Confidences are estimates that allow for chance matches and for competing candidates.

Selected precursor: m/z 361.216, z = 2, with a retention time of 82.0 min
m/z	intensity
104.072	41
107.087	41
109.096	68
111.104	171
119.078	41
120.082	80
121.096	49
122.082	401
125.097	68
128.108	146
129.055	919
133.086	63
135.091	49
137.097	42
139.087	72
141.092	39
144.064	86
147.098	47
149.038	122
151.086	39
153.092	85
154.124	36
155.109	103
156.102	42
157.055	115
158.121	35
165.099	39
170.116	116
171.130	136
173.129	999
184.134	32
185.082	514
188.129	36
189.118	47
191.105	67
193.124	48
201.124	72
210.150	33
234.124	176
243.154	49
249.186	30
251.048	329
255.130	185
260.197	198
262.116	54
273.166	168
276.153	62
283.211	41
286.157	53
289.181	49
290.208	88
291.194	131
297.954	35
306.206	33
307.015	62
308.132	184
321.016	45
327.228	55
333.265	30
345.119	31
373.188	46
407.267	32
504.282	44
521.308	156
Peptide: ISGGFLK (75%); anything else (25%)
Measured neutral mass: 720.417 Da
Fragment assignments: y2+ at 260.197 | y3+ at 407.267 | y5+ at 521.308 | b2+ at 201.124 | y5-NH3+ at 504.282 | a2+ at 173.129 | internal GGF at 262.116 | immonium F at 120.082

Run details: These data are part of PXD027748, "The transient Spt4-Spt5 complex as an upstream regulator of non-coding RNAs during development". The material is from Paramecium tetraurelia. The sample: material: whole-cell extract; time: beginning of sexual cycle (meiosis); medium: WGP medium, then starved; extract: anti-FLAG immunoprecipitate. Digestion was done with trypsin. What were the spectra measured on? Q Exactive.